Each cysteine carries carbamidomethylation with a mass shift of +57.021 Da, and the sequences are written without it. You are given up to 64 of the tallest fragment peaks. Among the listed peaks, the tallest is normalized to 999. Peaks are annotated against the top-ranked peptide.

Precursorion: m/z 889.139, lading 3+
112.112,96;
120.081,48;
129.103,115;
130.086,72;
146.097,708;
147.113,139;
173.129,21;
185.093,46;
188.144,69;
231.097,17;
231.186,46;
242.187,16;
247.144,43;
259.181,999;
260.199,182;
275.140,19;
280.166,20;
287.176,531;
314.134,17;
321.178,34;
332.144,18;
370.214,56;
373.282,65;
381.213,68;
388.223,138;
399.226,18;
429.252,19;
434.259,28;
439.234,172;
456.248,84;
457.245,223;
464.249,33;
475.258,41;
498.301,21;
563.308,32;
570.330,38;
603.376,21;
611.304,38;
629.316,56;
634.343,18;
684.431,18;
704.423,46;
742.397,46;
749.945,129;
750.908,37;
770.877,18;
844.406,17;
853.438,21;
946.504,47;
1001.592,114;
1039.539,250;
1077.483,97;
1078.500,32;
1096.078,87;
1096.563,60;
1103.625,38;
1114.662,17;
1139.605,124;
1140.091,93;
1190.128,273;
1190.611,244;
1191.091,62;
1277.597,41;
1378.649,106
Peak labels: 147.11: y(1) +K | 260.20: y(2) +L | 373.28: y(3) +I | 603.38: y(5) +TE | 704.42: y(6) +T | 1001.59: y(9) +PSI | 1114.66: y(10) +L | 749.95: y(13)²⁺ +ERV | 946.50: y(16)²⁺ +DYD | 1039.54: y(18)²⁺ +GE | 1096.08: y(19)²⁺ +I | 1139.61: y(20)²⁺ +S | 1190.13: y(21)²⁺ +T | 287.18: b(2) +[Delta:H(2)C(2)]-IF | 388.22: b(3) +T | 475.26: b(4) +S | 129.10: y(1)-H2O | 130.09: y(1)-NH3 | 242.19: y(2)-H2O | 370.21: b(3)-H2O | 457.25: b(4)-H2O | 570.33: b(5)-H2O | 112.11: a(1) | 259.18: a(2) | 185.09: int(PS) | 231.10: int(TE) | 314.13: int(TTE-H2O) | 332.14: int(TTE) | 399.23: int(PSIT) | 498.30: int(ERVL) | 629.32: int(PSITTE) | 120.08: imm F
Candidate: [Delta:H(2)C(2)]-IFTSIGEDYDERVLPSITTEILK
How sure: 85%
Bond coverage: 13 of 22; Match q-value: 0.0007; Protein: Prohibitin 1 (PHB1, P35232); Protein positions: 106-128; Organism: Homo sapiens; Precursor neutral mass: 2664.395 Da

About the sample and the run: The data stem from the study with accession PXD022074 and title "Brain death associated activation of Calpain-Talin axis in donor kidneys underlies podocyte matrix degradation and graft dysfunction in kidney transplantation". The analysed material came from Homo sapiens. Recorded for this sample: run type: fraction series; material: kidney cortex biopsy, pooled; fraction: gel slice 17. Cleaved with trypsin. Measurements were performed with Q Exactive HF as the instrument.